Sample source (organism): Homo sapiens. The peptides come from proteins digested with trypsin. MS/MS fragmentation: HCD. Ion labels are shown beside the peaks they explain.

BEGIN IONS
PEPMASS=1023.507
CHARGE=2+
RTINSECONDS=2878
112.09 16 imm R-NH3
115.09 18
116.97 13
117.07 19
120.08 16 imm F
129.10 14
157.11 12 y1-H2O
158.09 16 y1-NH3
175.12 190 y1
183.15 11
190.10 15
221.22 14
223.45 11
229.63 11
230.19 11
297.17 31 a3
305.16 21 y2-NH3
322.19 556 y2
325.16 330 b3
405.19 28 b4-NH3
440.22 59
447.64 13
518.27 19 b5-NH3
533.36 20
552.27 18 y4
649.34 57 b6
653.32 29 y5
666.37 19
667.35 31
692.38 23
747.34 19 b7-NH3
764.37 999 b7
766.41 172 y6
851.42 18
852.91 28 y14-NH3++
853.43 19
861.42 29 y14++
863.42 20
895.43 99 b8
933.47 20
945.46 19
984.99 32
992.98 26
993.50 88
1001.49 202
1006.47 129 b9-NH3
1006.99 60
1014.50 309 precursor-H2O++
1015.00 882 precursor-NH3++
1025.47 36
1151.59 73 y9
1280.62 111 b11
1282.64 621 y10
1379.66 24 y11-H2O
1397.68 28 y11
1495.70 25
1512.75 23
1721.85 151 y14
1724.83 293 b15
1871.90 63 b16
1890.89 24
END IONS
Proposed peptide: (-17.03)-QGRPLNDMKQELTTEFR
Confidence in the match: 99%
Mods: cyclisation to pyroglutamate on the N-terminus; Calculated mass: 2045.0000 Da; Matched intensity: 85%; Protein's organism: Homo sapiens